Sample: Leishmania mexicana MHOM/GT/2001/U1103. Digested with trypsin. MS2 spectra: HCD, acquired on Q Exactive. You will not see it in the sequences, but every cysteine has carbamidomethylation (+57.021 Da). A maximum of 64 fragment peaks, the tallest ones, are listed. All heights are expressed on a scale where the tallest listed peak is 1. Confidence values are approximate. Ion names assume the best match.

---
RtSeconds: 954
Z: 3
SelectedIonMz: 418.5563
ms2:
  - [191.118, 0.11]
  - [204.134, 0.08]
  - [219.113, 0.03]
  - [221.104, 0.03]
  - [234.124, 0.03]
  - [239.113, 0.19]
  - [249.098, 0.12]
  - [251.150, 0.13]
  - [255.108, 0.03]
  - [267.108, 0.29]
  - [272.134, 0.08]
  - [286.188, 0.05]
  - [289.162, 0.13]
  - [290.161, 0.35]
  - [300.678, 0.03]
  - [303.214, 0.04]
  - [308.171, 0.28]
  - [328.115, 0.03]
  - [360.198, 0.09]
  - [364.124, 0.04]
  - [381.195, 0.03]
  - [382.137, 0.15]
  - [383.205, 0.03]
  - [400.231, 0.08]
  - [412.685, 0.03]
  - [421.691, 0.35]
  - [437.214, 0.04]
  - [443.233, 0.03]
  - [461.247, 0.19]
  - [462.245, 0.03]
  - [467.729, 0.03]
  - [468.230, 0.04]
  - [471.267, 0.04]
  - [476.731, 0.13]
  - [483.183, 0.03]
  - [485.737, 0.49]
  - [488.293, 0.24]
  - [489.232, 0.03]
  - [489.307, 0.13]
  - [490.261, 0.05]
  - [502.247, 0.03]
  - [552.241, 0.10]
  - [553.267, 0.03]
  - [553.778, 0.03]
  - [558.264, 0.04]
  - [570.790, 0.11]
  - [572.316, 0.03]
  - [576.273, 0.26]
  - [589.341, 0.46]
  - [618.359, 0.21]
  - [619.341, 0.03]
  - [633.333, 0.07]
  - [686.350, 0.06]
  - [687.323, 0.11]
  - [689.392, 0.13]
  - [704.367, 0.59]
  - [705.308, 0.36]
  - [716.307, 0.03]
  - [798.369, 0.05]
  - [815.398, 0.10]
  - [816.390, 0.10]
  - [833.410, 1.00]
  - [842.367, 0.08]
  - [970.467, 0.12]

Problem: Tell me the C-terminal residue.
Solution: Lysine (K).

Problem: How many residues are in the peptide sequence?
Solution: The peptide is 11 residues long.

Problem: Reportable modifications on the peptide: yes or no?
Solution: None to report.

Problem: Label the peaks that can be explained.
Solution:
m/z 303.214: y2
m/z 488.293: y4
m/z 589.341: y5
m/z 704.367: y6
m/z 833.410: y7
m/z 970.467: y8
m/z 485.737: y8++
m/z 570.790: y10++
m/z 286.188: y2-NH3
m/z 400.231: y3-NH3
m/z 471.267: y4-NH3
m/z 572.316: y5-NH3
m/z 686.350: y6-H2O
m/z 815.398: y7-H2O
m/z 816.390: y7-NH3
m/z 476.731: y8-H2O++
m/z 239.113: internal-HE-CO
m/z 249.098: internal-HE-H2O
m/z 251.150: internal-IH
m/z 267.108: internal-HE
m/z 308.171: internal-GIH
m/z 364.124: internal-HED-H2O
m/z 382.137: internal-HED
m/z 437.214: internal-GIHE
m/z 443.233: internal-TANR
m/z 483.183: internal-HEDT

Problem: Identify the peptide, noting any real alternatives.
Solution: LGIHEDTANRK
Certainty: 0.90

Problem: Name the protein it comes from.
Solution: Heat shock protein 83-1 (LMXM_32_0312, E9B3L2), residues 419 to 429.

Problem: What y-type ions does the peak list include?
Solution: y2, y4, y5, y6, y7, y8 and y10.

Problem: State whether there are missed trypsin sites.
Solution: Missed cleavage count: 1; located after R10.

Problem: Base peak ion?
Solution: mz=833.410; ion=y7; description=the last 7 residues (EDTANRK), charge 1+